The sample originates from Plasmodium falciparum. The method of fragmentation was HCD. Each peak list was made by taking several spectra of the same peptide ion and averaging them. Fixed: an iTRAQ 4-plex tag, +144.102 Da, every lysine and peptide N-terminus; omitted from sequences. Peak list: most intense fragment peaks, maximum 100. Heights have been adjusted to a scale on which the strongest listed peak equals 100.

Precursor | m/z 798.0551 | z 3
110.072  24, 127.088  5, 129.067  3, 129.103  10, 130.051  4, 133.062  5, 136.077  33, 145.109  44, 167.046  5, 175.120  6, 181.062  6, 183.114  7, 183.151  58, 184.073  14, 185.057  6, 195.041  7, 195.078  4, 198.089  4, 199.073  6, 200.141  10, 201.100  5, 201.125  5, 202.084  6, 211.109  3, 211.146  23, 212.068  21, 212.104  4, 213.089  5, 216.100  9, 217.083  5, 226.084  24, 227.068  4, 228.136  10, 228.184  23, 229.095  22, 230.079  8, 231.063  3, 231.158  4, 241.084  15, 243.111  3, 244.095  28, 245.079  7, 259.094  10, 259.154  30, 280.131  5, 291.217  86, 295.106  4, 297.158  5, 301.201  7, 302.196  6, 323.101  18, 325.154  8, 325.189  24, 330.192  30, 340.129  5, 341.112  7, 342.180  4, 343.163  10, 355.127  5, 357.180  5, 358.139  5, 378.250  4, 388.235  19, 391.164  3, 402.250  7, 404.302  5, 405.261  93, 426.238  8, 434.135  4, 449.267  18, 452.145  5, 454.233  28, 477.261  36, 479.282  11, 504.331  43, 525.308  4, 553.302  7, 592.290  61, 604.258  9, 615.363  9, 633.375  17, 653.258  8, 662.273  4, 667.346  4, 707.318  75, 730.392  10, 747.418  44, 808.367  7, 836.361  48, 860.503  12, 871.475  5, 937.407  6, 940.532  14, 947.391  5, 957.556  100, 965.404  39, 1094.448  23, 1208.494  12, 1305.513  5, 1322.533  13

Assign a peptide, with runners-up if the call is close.
NAFDDEEENNIPINEVNK
Reliability: near certain

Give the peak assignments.
y7 957.556; y2 405.261; y1 291.217; b5 707.318; b4 592.290; int IP-CO 183.151; b6 836.361; intact tag 145.109; y5 747.418; y3 504.331; b7 965.404; b3 477.261; b2 330.192; b1 259.154; int EN 244.095; int PINE 454.233; int NIP 325.189; int EN-H2O 226.084; int IP 211.146; b8 1094.448; int NN 229.095; y2-NH3 388.235; a3 449.267; y4 633.375; int EE-H2O 241.084; y7-NH3 940.532; b10 1322.533; b9 1208.494; y6 860.503; y7(2+) 479.282; int NEV 343.163; int NI 228.136; int EE 259.094; y5-NH3 730.392; int NI-CO 200.141; int EN-CO 216.100; y4-H2O 615.363; int NEV-H2O 325.154; int PINEV 553.302; int DE 245.079; a6 808.367; a2 302.196; a7 937.407; int ENN-H2O 340.129; b10-NH3 1305.513; int DE-CO 217.083; int ENN 358.139; int NN-CO 201.100; b7-H2O 947.391; int INE 357.180; int NNI 342.180; a1 231.158; int DE-H2O 227.068; int PINEVN 667.346; int DD 231.063